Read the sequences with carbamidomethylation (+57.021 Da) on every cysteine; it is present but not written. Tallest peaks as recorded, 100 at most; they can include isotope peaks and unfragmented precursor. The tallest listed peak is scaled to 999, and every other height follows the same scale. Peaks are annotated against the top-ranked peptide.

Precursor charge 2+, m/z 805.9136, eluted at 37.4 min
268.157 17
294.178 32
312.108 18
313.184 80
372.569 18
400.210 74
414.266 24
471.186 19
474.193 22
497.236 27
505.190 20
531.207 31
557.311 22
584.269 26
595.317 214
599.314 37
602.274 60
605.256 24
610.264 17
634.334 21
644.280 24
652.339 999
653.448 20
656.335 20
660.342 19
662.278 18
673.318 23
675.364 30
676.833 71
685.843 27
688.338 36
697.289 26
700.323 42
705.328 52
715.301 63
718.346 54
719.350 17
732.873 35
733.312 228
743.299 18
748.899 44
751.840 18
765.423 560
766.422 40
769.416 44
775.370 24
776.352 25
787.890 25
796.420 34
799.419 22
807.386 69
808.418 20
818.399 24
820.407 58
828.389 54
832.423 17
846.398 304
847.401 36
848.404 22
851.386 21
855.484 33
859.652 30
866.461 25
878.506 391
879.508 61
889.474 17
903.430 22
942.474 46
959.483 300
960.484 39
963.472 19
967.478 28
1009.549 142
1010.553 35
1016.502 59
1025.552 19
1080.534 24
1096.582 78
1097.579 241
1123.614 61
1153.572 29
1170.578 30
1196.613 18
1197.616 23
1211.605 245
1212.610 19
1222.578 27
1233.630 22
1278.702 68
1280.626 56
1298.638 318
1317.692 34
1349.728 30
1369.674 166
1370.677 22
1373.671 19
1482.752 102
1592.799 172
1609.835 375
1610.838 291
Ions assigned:
652.34  y6+
765.42  y7+
878.51  y8+
1298.64  y12+
846.40  b9+
959.48  b10+
1211.61  y11+
733.31  b8+
595.32  y5+
1369.67  y13+
1009.55  y9+
1482.75  y14+
313.18  b4+
1096.58  y10+
400.21  b5+
676.83  y13-NH3++
715.30  b8-H2O+
879.51  y8+ isotope
602.27  b7+
1016.50  b11+
1280.63  y12-H2O+
828.39  b9-H2O+
766.42  y7+ isotope
960.48  b10+ isotope
847.40  b9+ isotope
1010.55  y9+ isotope
732.87  y14-H2O++
294.18  y2+
1170.58  b13+
497.24  b6-H2O+
584.27  b7-H2O+
818.40  a9+
1370.68  y13+ isotope
848.40  b9+ 2nd isotope
1212.61  y11+ isotope
Interpretation: GAIASDSMIIGPGFFK
Certainty: 99%
PTMs: none
Calculated monoisotopic mass: 1609.8174 Da
Share of listed intensity explained: 64%
Bonds covered: 12 of 15
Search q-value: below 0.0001
Protein match: Beta-glucuronidase C-terminal domain-containing protein (PDIGIT_LOCUS15409, A0A9W4UUQ1)
Protein positions: 119-134
Precursor neutral mass: 1609.813 Da
Order not shown by the fragments: G1-A2, P12-G13, F15-K16

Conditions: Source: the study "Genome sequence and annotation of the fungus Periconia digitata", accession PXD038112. Sample: Periconia digitata. Sample details: strain: Y3 (CNCM I-4278); material: mycelium. Protease for the digest: trypsin. Instrument | timsTOF Pro.